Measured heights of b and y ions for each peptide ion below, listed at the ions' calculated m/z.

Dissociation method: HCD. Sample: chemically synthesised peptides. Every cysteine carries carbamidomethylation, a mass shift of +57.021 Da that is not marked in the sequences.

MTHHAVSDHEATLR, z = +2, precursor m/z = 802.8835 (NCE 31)
175.1190  15 "y1"
370.1544  56 "b3"
460.2878  15 "y4"
507.2133  33 "b4"
578.2504  42 "b5"
589.3304  6 "y5"
608.7618  5 "b11(2+)"
618.3100  64 "y11(2+)"
677.3188  28 "b6"
686.8395  80 "y12(2+)"
726.3893  56 "y6"
737.3633  17 "y13(2+)"
841.4163  7 "y7"
879.3777  14 "b8"
928.4483  47 "y8"
1027.5167  66 "y9"
1098.5538  100 "y10"
1235.6127  69 "y11"

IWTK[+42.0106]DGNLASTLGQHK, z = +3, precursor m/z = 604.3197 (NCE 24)
284.1717  2 "y2"
300.1707  20 "b2"
342.1954  2 "y6(2+)"
385.7114  2 "y7(2+)"
421.2299  3 "y8(2+)"
469.2518  6 "y4"
485.7533  7 "b8(2+)"
521.2719  2 "b9(2+)"
563.3042  6 "y11(2+)"
582.3358  2 "y5"
620.8177  8 "y12(2+)"
683.3835  3 "y6"
705.8704  14 "y13(2+)"
756.3943  100 "y14(2+)"
764.3937  5 "b14(2+)"
770.4155  17 "y7"
841.4526  11 "y8"
849.4339  14 "y15(2+)"
857.4152  8 "b7"
1240.6281  5 "y12"

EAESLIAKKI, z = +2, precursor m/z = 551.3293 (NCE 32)
132.1019  18 "y1"
201.0870  66 "b2"
260.1969  96 "y2"
286.7101  4 "y5(2+)"
330.1296  18 "b3"
343.2522  6 "y6(2+)"
386.7682  21 "y7(2+)"
388.2918  54 "y3"
417.1616  12 "b4"
451.2895  22 "y8(2+)"
459.3289  100 "y4"
485.7820  40 "b9(2+)"
486.8080  30 "y9(2+)"
530.2457  18 "b5"
572.4130  98 "y5"
643.3297  6 "b6"
685.4971  39 "y6"
772.5291  84 "y7"
901.5717  56 "y8"
970.5568  23 "b9"
972.6088  10 "y9"

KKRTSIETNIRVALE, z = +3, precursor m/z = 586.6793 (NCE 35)
129.1022  61 "b2(2+)"
148.0604  100 "y1"
261.1445  15 "y2"
357.7347  9 "b6(2+)"
422.2560  22 "b7(2+)"
472.7798  7 "b8(2+)"
529.8013  10 "b9(2+)"
587.3511  59 "y5"
664.3939  21 "b11(2+)"
700.4352  25 "y6"
713.9281  19 "b12(2+)"
749.4467  72 "b13(2+)"
805.9886  33 "b14(2+)"
814.4781  29 "y7"
815.4678  34 "y14(2+)"
843.5047  11 "b7"
915.5258  35 "y8"
1044.5684  20 "y9"

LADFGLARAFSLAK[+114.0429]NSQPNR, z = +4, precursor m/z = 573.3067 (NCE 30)
175.1190  10 "y1"
185.1284  55 "b2"
193.6110  2 "y3(2+)"
289.1619  4 "y2"
300.1554  29 "b3"
301.1562  3 "y5(2+)"
358.1777  2 "y6(2+)"
386.2146  100 "y3"
422.7374  1 "b8(2+)"
479.2467  23 "y7(2+)"
504.2453  3 "b5"
514.2732  26 "y4"
514.7653  16 "y8(2+)"
531.7902  1 "b10(2+)"
558.6325  2 "y14(3+)"
571.3073  6 "y9(2+)"
575.3062  5 "b11(2+)"
596.3272  7 "y15(3+)"
601.3052  48 "y5"
614.8233  5 "y10(2+)"
615.3344  17 "y16(3+)"
664.3572  18 "y17(3+)"
688.3665  13 "b7"
702.6995  47 "y18(3+)"
715.3482  79 "y6"
726.3785  36 "y19(3+)"
801.9266  4 "y13(2+)"
837.4451  16 "y14(2+)"
893.9872  7 "y15(2+)"
915.5047  3 "b9"
922.4979  39 "y16(2+)"
957.4861  19 "y7"
996.0321  6 "y17(2+)"
1028.5232  12 "y8"
1149.6051  23 "b11"
1228.6393  3 "y10"
1262.6892  1 "b12"